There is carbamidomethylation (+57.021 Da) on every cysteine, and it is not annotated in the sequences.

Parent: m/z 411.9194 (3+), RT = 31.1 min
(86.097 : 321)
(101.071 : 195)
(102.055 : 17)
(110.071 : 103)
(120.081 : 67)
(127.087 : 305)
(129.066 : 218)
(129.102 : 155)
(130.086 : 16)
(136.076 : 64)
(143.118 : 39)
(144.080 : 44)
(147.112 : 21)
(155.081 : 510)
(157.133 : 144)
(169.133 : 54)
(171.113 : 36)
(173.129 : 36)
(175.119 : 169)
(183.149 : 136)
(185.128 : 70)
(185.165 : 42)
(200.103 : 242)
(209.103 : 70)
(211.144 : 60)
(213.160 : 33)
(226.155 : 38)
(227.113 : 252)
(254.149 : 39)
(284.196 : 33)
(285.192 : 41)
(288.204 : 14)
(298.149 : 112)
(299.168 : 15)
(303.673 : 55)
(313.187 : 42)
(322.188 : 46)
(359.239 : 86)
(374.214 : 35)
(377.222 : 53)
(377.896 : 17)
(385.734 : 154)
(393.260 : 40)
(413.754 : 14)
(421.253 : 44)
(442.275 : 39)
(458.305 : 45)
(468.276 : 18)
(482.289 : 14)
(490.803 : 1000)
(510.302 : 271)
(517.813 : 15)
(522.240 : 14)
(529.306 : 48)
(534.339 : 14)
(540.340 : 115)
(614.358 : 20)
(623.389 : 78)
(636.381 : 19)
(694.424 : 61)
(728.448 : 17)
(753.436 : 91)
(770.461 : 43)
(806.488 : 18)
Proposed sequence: GPVPLPTRIQR
Confidence: 0.99
Next best: none close
Mass error: +0.8 ppm; Matched intensity: 53%; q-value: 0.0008; Protein match: Small ribosomal subunit protein uS10 (rpsJ, A0A081V0Y7); Measured neutral mass: 1232.736 Da; Residues the ladder does not order: G1-P2, P6-Q10
Peak assignments:
86.097 → imm. L/I
101.071 → imm. Q
127.087 → a2
155.081 → b2
175.119 → y1
183.149 → int(PL-CO)
211.144 → int(PL)
226.155 → a3
254.149 → b3
377.222 → y6-NH3²⁺
385.734 → y6²⁺
442.275 → y7²⁺
482.289 → y8-NH3²⁺
490.803 → y8²⁺
540.340 → y9²⁺
753.436 → y6-NH3
770.461 → y6

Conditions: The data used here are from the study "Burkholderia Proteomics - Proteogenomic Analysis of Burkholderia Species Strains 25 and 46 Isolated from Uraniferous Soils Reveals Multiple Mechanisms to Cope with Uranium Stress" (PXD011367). The sample material stems from Burkholderia sp. H5.7(2011). The enzyme used for digestion was trypsin. The experiment used Q Exactive as its mass spectrometer.